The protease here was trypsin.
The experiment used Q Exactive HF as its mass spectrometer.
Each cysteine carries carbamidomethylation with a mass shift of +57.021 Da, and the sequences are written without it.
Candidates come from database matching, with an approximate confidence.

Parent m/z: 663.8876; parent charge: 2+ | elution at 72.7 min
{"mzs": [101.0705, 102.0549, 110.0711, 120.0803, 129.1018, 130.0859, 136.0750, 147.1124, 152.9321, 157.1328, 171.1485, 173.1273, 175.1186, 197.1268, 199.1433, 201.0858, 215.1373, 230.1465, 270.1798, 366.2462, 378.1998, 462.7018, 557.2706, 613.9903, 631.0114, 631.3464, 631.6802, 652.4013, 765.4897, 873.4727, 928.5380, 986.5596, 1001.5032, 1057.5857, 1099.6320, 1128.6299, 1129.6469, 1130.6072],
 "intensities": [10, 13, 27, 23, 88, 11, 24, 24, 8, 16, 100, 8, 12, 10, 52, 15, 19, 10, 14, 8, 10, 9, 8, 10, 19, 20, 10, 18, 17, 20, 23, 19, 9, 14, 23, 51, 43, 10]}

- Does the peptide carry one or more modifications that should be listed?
  No modifications to list.

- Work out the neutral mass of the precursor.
  1325.761 Da, the result of (m/z minus 1.00728) times 2.

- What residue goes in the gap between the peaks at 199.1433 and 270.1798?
  Here the gap is 71.0365, a match for alanine (A) with its residue mass of 71.0371.

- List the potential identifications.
  VVAEYITYLKK
Confidence: confident, 99%

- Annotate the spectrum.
  102.0549 (immonium E), 129.1018 (y1-H2O), 130.0859 (y1-NH3), 136.0750 (immonium Y), 147.1124 (y1), 171.1485 (a2), 197.1268 (IT-H2O internal), 199.1433 (b2), 201.0858 (AE internal), 215.1373 (IT internal), 270.1798 (b3), 378.1998 (YIT internal), 652.4013 (y5), 765.4897 (y6), 928.5380 (y7), 1057.5857 (y8), 1128.6299 (y9)